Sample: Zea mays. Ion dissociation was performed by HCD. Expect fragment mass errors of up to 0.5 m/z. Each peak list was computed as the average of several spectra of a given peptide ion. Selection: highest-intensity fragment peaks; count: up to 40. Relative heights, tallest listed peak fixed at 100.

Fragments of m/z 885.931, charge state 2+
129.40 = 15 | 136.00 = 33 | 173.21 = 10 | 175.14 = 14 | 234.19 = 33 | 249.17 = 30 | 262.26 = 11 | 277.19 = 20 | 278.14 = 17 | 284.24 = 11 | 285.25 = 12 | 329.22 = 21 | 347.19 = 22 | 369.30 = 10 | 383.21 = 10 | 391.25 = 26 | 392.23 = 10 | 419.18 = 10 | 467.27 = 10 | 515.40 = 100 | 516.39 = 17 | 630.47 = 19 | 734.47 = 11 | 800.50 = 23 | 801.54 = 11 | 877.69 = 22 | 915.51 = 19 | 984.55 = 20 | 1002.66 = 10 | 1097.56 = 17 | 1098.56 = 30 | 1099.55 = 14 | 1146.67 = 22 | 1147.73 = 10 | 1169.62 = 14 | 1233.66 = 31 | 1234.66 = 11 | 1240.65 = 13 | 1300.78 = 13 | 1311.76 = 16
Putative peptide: LYNFSGSSDGIDPALSK
Match confidence: very strong, 99%
Other contenders: none close
Modified residues: none; Elemental formula: C78H119N19O28; Monoisotopic mass: 1769.8472 Da; Intensity explained: 63%
Interpreted peaks:
- 136.00: imm. Y
- 234.19: y2+
- 249.17: a2+
- 277.19: b2+
- 329.22: y3-H2O+
- 347.19: y3+
- 391.25: b3+
- 392.23: b3+ 13C
- 515.40: y5+
- 516.39: y5+ 13C
- 630.47: y6+
- 800.50: y8+
- 801.54: y8+ 13C
- 915.51: y9+
- 984.55: y10-H2O+
- 1002.66: y10+
- 1146.67: y12+
- 1147.73: y12+ 13C
- 1233.66: y13+
- 1234.66: y13+ 13C